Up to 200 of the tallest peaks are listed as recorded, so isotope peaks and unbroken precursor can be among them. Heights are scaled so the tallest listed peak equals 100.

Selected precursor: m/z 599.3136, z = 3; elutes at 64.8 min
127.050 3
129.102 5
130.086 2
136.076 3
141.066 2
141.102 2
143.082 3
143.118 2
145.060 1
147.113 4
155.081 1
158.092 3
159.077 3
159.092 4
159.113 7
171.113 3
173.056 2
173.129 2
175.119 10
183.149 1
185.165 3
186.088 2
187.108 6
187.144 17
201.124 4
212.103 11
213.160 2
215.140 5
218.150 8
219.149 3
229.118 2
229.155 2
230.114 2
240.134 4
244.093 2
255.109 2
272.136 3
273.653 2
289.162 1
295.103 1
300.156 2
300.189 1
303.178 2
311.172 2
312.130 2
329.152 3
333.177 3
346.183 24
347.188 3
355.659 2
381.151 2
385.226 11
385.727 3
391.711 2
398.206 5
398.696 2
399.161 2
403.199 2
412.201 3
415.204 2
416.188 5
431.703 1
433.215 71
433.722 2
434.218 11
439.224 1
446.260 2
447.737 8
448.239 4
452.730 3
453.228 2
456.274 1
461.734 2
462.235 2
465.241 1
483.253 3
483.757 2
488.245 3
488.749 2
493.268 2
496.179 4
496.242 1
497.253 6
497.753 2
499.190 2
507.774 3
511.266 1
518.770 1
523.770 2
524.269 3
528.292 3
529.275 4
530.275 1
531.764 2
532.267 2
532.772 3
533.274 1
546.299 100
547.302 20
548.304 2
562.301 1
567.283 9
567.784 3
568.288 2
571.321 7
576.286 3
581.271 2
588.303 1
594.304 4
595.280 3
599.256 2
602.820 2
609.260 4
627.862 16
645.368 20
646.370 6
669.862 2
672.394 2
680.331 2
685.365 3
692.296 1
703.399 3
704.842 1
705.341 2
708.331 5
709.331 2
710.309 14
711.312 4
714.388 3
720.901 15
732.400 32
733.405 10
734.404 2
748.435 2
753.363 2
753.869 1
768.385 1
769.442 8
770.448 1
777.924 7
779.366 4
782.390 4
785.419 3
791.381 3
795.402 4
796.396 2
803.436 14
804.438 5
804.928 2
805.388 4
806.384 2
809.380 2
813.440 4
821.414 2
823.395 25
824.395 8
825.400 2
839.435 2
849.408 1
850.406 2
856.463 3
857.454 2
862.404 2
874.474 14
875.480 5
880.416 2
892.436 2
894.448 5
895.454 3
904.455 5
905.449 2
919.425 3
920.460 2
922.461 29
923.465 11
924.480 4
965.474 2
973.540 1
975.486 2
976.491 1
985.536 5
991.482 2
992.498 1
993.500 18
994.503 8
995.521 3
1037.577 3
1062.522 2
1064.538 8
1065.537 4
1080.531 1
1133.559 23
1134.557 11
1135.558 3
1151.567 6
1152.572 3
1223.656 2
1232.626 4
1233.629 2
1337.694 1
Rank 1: TINEHDLVAASVLSGNR
Estimated confidence: confident
Modifications: none; Calculated monoisotopic mass: 1794.9224 Da; Precursor error: -1.9 ppm; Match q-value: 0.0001; Neutral mass: 1794.919 Da
Fragment assignments: 175.119 is y1; 289.162 is y2; 346.183 is y3; 433.215 is y4; 546.299 is y5; 273.653 is y5^2; 645.368 is y6; 732.400 is y7; 803.436 is y8; 874.474 is y9; 973.540 is y10; 669.862 is y13^2; 215.140 is b2; 595.280 is b5; 710.309 is b6; 355.659 is b6^2; 823.395 is b7; 412.201 is b7^2; 922.461 is b8; 461.734 is b8^2; 993.500 is b9; 497.253 is b9^2; 1064.538 is b10; 532.772 is b10^2; 1151.567 is b11; 576.286 is b11^2; 158.092 is y1-17; 272.136 is y2-17; 415.204 is y4-18; 416.188 is y4-17; 528.292 is y5-18; 529.275 is y5-17; 714.388 is y7-18; 785.419 is y8-18; 856.463 is y9-18; 857.454 is y9-17; 782.390 is y15-18^2; 839.435 is y16-17^2; 311.172 is b3-18; 692.296 is b6-18; 805.388 is b7-18; 403.199 is b7-18^2; 904.455 is b8-18; 452.730 is b8-18^2; 975.486 is b9-18; 488.245 is b9-18^2; 523.770 is b10-18^2; 1133.559 is b11-18; 567.283 is b11-18^2; 1232.626 is b12-18; 187.144 is a2; 795.402 is a7; 127.050 is internal SG-18; 141.066 is internal AS-18; 143.082 is internal AA; 143.118 is internal VA-28; 145.060 is internal SG; 159.077 is internal AS; 159.113 is internal SV-28; 171.113 is internal VA; 173.129 is internal LS-28; 185.165 is internal LV-28; 187.108 is internal SV; 201.124 is internal LS; 212.103 is internal AAS-18; 213.160 is internal LV; 229.118 is internal DL; 230.114 is internal AAS; 244.093 is internal NE; 300.189 is internal SVL; 381.151 is internal NEH; 496.179 is internal NEHD; 347.188 is y3+i; 434.218 is y4+i; 453.228 is b8-18^2+i; 462.235 is b8^2+i; 488.749 is b9-18^2+i; 497.753 is b9^2+i; 524.269 is b10-18^2+i; 530.275 is y5-17+i; 533.274 is b10^2+i; 547.302 is y5+i; 548.304 is y5+2i; 567.784 is b11-18^2+i; 568.288 is b11-18^2+2i; 646.370 is y6+i; 711.312 is b6+i; 733.405 is y7+i; 734.404 is y7+2i; 804.438 is y8+i; 806.384 is b7-18+i; 824.395 is b7+i; 825.400 is b7+2i; 875.480 is y9+i; 923.465 is b8+i; 976.491 is b9-18+i; 994.503 is b9+i; 1065.537 is b10+i; 1134.557 is b11-18+i; 1135.558 is b11-18+2i; 1152.572 is b11+i; 1233.629 is b12-18+i

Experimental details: Sampled organism(s): Methylocystis hydrogenophila. Sample details: strain: SC2; material: cells. For digestion, trypsin was used. The instrument used was Q Exactive.